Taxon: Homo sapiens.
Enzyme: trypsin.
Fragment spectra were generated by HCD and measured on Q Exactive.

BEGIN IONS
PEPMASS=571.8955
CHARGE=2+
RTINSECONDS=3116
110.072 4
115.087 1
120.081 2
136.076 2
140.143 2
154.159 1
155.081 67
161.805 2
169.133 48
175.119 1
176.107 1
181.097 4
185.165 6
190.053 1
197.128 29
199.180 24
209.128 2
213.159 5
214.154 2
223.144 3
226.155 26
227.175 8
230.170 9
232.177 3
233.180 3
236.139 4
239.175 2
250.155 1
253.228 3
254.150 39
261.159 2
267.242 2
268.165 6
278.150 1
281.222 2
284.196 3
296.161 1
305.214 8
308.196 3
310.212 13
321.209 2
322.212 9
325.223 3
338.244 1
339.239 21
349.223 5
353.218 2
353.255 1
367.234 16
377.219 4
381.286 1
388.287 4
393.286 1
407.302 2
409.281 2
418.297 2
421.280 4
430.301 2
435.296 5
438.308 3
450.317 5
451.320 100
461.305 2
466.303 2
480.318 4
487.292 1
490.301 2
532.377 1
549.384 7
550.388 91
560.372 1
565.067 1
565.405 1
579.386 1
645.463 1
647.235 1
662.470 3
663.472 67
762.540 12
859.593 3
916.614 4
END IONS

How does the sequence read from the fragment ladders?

Precursor (2+) at m/z 571.8955: neutral mass 1141.776 Da.

The y ladder begins at 19.018 (water plus a proton) and is read from the C-terminus:
y1 451.320: +432.302 = K(+304.21)
y2 550.388: +99.068 = V
y3 663.472: +113.084 = L/I
y4 762.540: +99.068 = V
y5 859.593: +97.053 = P
y6 916.614: +57.021 = G
Delta mass, final y ion to intact peptide (MH+): 226.17 = perhaps L/I + L/I

b ions read from the N-terminal end; the starting point is a proton (1.007):
b2 227.175: +226.168 = perhaps L/I + L/I
b3 284.196: +57.021 = G
b5 480.318: +196.122 = a gap (could be P + V, in either order)
Whole peptide (MH+, less water) minus the last b ion: 644.46 = an unresolved gap

These steps get as far as [226.168 Da]GPVLVK(tmtpro), leaving the gaps open. L = Leu or Ile.

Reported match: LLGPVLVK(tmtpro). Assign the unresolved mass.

LL weighs 226.168, for the gap of 226.168.
Peptide mass: 1141.776 Da (calculated).

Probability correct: 0.99
Assigned peaks: y1 = 451.32 | y2 = 550.39 | y3 = 663.47 | y4 = 762.54 | y5 = 859.59 | y5++ = 430.30 | y6 = 916.61 | b2 = 227.18 | b3 = 284.20 | b5 = 480.32 | y2-H2O = 532.38 | y3-H2O = 645.46 | a2 = 199.18 | internal-GP = 155.08 | internal-PV-CO = 169.13 | internal-VL-CO = 185.17 | internal-PV = 197.13 | internal-VL = 213.16 | internal-GPV = 254.15 | internal-LGP = 268.17 | internal-PVL = 310.21 | internal-LGPV = 367.23 | internal-PVLV = 409.28 | tag ion = 305.21